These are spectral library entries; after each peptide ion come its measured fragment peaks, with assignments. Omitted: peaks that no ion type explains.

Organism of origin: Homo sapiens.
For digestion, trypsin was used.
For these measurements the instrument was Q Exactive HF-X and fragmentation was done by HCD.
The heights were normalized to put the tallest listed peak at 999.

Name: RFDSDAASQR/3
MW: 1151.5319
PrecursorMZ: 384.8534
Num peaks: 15
101.072 91 immonium Q
112.088 96 immonium R-NH3
158.093 108 y1-NH3
175.120 818 y1
286.153 115 y2-NH3
303.178 131 y2
390.212 999 y3
419.206 301 b3
443.241 95 y4-H2O
461.252 903 y4
488.227 180 b4-H2O
506.238 171 b4
532.284 204 y5
621.266 920 b5
692.300 237 b6
Confidence in the match: confident